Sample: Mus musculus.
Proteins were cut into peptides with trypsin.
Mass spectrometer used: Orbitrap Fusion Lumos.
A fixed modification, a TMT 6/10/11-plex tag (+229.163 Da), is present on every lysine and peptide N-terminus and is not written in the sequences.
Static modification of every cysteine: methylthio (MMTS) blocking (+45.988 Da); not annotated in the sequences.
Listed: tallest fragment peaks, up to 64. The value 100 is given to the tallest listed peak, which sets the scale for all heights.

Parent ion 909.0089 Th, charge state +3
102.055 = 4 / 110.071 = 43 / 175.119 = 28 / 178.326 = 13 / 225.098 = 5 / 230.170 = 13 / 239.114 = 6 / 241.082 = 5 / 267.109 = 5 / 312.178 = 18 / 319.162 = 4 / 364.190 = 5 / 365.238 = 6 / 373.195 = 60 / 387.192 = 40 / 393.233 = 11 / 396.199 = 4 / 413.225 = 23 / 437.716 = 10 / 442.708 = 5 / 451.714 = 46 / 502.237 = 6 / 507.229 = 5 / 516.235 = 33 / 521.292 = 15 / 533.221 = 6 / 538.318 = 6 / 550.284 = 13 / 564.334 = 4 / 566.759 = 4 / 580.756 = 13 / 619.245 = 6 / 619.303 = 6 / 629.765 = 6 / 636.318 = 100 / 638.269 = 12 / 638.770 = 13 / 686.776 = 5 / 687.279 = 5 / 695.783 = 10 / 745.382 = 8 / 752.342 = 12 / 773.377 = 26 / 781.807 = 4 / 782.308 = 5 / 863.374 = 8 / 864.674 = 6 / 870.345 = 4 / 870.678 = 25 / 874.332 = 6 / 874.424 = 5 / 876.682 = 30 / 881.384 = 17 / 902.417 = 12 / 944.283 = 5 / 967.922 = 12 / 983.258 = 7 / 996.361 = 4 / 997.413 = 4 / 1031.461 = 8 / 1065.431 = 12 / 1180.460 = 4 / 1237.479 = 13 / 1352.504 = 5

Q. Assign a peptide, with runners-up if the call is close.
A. YQDHEEEDDGDS[Phospho]DEDSHTHR (99%)

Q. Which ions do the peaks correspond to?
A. 636.318 -> b3; 451.714 -> b5 2+; 110.071 -> Imm-H; 387.192 -> b4 2+; 516.235 -> b6 2+; 175.119 -> y1; 773.377 -> b4; 413.225 -> y3; 312.178 -> y2; 881.384 -> y7; 521.292 -> b2; 550.284 -> y4; 230.170 -> tag ion; 1237.479 -> y11-H3PO4; 638.770 -> b8 2+ isotope; 580.756 -> b7 2+; 638.269 -> b8 2+; 902.417 -> b5; 752.342 -> y6; 1065.431 -> y9-H3PO4; 393.233 -> b1; 695.783 -> b9 2+; 1031.461 -> b6; 863.374 -> y7-H2O; 745.382 -> a4; 619.245 -> y11-H3PO4 2+; 533.221 -> y9-H3PO4 2+; 365.238 -> a1; 239.114 -> internal HT; 874.424 -> a5; 687.279 -> b9-H2O 2+ isotope; 507.229 -> b6-H2O 2+; 1352.504 -> y12-H3PO4; 267.109 -> internal HE; 225.098 -> internal SH; 782.308 -> b11 2+ isotope; 686.776 -> b9-H2O 2+; 442.708 -> b5-H2O 2+; 996.361 -> y17-H3PO4 2+; 1180.460 -> y10-H3PO4; 102.055 -> Imm-E; 319.162 -> y5 2+; 781.807 -> b11 2+; 396.199 -> y3-NH3

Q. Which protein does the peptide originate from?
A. Histidine rich calcium binding protein (Hrc, G5E8J6), residues 238 to 257.